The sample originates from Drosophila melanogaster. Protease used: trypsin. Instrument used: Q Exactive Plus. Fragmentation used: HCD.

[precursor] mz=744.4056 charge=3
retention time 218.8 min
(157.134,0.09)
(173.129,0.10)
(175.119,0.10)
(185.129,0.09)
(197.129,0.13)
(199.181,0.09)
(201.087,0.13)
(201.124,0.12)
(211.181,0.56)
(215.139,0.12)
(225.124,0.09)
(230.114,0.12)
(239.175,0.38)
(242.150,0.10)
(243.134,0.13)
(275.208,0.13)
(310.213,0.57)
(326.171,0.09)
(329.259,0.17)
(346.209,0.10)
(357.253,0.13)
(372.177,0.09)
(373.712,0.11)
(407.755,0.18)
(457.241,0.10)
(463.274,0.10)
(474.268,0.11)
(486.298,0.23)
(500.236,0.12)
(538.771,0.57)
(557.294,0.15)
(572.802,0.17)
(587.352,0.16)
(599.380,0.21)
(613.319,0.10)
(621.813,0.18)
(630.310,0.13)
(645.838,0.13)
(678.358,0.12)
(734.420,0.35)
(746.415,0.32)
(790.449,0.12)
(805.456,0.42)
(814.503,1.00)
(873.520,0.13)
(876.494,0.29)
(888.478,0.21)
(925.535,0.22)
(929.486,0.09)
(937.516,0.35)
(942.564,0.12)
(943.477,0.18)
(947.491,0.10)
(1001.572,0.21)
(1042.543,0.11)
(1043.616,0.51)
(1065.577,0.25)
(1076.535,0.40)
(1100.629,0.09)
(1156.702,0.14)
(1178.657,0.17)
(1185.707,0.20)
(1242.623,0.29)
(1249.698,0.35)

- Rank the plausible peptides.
  (ac)-SLEQLKSDVAELAAFLQQAK
Confidence in the match: 99%

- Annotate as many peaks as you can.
  346.209: y3
474.268: y4
587.352: y5
734.420: y6
805.456: y7
876.494: y8
243.134: b2
372.177: b3
500.236: b4
613.319: b5
943.477: b8
1042.543: b9
557.294: b10(2+)
1242.623: b11
621.813: b11(2+)
678.358: b12(2+)
201.124: y2-NH3
457.241: y4-NH3
225.124: b2-H2O
215.139: a2

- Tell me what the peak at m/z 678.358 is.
  The annotation at m/z 678.358 is b12(2+), which stands for the first 12 residues (SLEQLKSDVAEL), charge 2+.

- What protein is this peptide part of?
  Calcyclin-binding protein (Dmel\CG3226, Q9W3Y3), residues 2 to 21.